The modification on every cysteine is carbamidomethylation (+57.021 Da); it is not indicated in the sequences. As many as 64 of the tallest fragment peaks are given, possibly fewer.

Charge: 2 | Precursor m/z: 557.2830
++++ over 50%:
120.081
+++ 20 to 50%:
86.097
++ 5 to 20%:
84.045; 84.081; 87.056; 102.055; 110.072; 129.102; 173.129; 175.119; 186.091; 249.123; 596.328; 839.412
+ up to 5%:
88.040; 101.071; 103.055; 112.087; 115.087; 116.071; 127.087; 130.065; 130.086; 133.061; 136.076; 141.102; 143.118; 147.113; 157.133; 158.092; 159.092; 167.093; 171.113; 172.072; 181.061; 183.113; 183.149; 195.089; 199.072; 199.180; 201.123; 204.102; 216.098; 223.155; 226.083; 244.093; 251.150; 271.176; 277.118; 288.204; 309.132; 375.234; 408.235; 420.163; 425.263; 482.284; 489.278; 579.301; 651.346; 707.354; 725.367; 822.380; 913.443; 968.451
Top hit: SIFDFESIR - very strong, 99%
Monoisotopic mass: 1112.5502 Da | Precursor error: +1.1 ppm | Bonds covered: 5 of 8 | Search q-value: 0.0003 | Precursor neutral mass: 1112.551 Da | Order not fixed by the main ion series: S1-I2, F3-D4, F5-E6
Ions assigned: 175.119: y1, 288.204: y2, 375.234: y3, 651.346: y5, 913.443: y7, 201.123: b2, 158.092: y1-NH3, 271.176: y2-NH3, 183.113: b2-H2O, 173.129: a2, 249.123: int FE-CO, 277.118: int FE, 84.045: imm(E-H2O), 86.097: imm(L/I), 88.040: imm(D), 102.055: imm(E), 112.087: imm(R-NH3), 120.081: imm(F)

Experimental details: Cleaved with trypsin. Fragmentation by HCD.